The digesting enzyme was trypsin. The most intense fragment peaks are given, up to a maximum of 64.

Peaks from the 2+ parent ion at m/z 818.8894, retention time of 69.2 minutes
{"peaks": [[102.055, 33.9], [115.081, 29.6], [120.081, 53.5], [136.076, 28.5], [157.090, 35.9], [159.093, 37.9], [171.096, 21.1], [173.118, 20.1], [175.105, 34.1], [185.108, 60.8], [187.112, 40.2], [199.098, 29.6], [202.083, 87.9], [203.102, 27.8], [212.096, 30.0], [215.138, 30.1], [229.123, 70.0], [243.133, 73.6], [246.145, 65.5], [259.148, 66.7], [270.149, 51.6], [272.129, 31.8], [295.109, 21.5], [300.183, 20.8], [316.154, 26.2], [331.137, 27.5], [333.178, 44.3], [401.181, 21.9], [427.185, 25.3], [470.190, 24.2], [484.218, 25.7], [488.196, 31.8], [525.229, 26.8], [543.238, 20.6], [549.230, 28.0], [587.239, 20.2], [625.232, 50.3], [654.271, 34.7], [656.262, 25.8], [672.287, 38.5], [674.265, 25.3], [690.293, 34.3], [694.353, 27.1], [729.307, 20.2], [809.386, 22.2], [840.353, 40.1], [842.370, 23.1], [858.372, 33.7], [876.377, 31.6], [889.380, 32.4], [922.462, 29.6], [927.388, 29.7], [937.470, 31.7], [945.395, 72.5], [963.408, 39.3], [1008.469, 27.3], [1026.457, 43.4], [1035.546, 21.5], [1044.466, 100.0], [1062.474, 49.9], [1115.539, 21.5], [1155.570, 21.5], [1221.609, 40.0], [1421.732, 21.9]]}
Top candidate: TTSN(deam)GVEWSVIESNL
Estimated confidence: 0.90
Other contenders: nothing close
Formula: C70H109N17O28
Calculated mass: 1635.7628 Da
Intensity explained: 30%
Precursor neutral mass: 1635.764 Da
Order not fixed by the main ion series: S3-E7, I11-E12, N14-L15
Annotated peaks: imm(E) at 102.055; imm(W) at 159.093; a2 at 175.105; b2 at 203.102; y2 at 246.145; y3-NH3 at 316.154; y3 at 333.178; b6-H2O at 543.238; b7-H2O at 672.287; b7 at 690.293; b8-H2O at 858.372; b8 at 876.377; b9-H2O at 945.395; b9 at 963.408; b10-H2O at 1044.466; b10 at 1062.474